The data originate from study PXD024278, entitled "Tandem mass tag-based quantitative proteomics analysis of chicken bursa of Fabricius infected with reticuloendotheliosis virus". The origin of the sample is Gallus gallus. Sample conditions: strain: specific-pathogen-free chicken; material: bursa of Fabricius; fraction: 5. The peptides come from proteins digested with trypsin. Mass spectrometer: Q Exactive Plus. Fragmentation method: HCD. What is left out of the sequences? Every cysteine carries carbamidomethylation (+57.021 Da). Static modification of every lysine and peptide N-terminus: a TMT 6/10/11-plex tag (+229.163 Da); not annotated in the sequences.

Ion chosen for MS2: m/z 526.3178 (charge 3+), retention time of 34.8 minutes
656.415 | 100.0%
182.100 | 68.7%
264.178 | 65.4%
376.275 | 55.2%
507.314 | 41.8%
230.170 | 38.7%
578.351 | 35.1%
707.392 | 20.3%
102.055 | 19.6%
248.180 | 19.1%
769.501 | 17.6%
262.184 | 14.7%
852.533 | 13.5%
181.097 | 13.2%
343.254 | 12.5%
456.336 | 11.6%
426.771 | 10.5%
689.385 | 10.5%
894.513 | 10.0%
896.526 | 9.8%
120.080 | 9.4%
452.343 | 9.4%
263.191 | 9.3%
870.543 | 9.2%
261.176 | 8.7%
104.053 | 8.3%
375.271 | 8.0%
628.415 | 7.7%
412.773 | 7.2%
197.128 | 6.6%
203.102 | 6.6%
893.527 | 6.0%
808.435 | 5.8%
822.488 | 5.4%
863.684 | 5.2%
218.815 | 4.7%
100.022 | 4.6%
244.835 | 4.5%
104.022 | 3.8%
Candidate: LLAELTEAMK (99%)
PTMs: only the fixed ones
Molecular formula: C65[13C]8H127N13[15N]2O20S
Explained intensity: 56%
Backbone bonds with an ion: 8 of 9
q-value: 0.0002
Source protein: Optineurin (OPTN, Q90Z16)
Protein positions: 375-384
Taxon: Gallus gallus
Ion assignments: 102.055 = immonium E; 104.053 = immonium M; 230.170 = tag ion; 343.254 = b1; 376.275 = y1; 456.336 = b2; 507.314 = y2; 578.351 = y3; 656.415 = b4; 689.385 = y4-18; 707.392 = y4; 769.501 = b5; 808.435 = y5; 852.533 = b6-18; 870.543 = b6